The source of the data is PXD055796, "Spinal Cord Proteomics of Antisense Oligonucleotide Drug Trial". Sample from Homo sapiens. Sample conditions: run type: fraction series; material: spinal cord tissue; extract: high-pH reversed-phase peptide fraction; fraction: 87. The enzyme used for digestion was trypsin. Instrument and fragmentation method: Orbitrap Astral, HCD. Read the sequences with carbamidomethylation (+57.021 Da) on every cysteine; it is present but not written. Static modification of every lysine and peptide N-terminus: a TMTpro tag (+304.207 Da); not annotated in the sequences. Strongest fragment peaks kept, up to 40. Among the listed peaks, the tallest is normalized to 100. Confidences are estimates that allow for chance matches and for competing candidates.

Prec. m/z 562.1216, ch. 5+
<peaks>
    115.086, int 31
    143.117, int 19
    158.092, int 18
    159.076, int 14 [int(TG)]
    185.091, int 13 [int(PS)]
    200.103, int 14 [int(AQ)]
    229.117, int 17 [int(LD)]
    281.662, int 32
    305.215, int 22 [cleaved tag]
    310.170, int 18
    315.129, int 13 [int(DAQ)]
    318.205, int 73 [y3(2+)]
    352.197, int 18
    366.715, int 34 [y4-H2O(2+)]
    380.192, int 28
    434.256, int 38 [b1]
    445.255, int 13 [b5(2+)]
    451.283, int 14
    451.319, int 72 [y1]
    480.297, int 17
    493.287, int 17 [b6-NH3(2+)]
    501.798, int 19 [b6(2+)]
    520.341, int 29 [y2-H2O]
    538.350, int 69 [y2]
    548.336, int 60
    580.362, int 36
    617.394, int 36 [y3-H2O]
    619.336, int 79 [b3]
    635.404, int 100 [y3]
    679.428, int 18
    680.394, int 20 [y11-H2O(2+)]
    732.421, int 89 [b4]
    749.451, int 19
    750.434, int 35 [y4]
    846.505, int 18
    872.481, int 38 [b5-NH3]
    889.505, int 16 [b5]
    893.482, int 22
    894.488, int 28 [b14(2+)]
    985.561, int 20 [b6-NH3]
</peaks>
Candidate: EQGLR[Deamidated]LLDAQLSTGGIVDPSK
Estimated probability: 90%
PTMs: citrullination on R5
Elemental formula: C110[13C]14H210N28[15N]4O40
Monoisotopic mass: 2805.5733 Da
Precursor error: -0.6 ppm
Matched intensity: 71%
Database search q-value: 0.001
Source protein: Plectin (PLEC, Q15149)
Protein's organism: Homo sapiens
Neutral mass: 2805.572 Da
Order not fixed by the main ion series: Q2-G3, L7-G14, G15-V17